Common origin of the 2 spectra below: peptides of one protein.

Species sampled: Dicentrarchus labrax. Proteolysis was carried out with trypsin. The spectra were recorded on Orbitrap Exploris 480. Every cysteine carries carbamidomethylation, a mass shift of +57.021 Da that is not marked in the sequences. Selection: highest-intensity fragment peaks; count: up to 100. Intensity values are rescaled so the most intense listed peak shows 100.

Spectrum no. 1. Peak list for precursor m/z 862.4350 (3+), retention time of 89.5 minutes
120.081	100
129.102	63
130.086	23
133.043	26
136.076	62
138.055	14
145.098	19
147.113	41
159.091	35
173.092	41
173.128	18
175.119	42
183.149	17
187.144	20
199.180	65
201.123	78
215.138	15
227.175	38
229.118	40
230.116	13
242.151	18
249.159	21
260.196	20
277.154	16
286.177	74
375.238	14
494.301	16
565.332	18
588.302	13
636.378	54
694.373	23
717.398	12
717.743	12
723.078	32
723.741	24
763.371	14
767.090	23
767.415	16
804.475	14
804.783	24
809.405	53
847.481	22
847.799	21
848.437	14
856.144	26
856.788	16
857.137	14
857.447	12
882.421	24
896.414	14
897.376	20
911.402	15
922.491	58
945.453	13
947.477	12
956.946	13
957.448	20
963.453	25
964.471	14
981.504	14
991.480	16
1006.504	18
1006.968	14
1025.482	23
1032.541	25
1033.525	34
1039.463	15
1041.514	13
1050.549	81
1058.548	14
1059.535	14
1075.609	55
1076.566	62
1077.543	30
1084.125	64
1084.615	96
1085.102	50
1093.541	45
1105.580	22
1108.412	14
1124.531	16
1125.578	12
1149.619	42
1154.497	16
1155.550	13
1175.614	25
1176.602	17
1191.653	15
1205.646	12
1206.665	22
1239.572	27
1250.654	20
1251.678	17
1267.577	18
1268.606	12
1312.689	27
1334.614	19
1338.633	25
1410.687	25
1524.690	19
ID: DLFSNNKGSLVCTVQIDEASFIK, probability 0.99
Peak assignments:
y1+ 147.113
y2+ 260.196
y4+ 494.301
y5+ 565.332
y6+ 694.373
y7+ 809.405
y8+ 922.491
y9+ 1050.549
y10+ 1149.619
y11+ 1250.654
y12+ 1410.687
y20++ 1105.580
b2+ 229.118
b9+ 963.453
b11+ 1175.614
b11++ 588.302
y1-H2O+ 129.102
y1-NH3+ 130.086
y9-H2O+ 1032.541
y9-NH3+ 1033.525
b9-H2O+ 945.453
a2+ 201.123
immonium F 120.081
immonium C(cam) 133.043

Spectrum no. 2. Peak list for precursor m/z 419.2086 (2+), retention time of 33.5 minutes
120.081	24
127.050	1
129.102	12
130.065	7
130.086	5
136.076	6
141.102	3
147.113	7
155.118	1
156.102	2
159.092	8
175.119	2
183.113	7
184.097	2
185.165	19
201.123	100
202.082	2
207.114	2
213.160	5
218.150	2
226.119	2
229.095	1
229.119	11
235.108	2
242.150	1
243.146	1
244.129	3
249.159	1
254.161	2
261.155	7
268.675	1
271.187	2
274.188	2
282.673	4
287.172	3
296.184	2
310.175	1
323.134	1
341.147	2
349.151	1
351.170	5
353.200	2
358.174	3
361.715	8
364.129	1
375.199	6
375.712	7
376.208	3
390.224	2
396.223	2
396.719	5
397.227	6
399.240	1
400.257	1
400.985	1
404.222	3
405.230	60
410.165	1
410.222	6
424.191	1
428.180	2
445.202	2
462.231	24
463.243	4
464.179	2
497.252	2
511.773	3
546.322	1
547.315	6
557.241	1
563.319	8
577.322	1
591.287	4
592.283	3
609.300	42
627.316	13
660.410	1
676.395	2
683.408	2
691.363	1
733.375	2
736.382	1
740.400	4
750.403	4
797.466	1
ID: DLFSNNK, probability 0.99
Peak assignments:
y1+ 147.113
y2+ 261.155
y3+ 375.199
y4+ 462.231
y5+ 609.300
b2+ 229.119
y1-H2O+ 129.102
y1-NH3+ 130.086
y2-H2O+ 243.146
y2-NH3+ 244.129
y5-H2O+ 591.287
b3-H2O+ 358.174
a2+ 201.123
internal SN 202.082
internal FS-CO 207.114
internal NN 229.095
internal FS 235.108
internal FSN 349.151
immonium F 120.081

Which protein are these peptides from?
Ig-like domain-containing protein (A0A8C4IS96).

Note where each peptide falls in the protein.
DLFSNNK (365-371), DLFSNNKGSLVCTVQIDEASFIK (365-387).

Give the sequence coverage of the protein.
The covered part amounts to 23 of 497 residues (5%).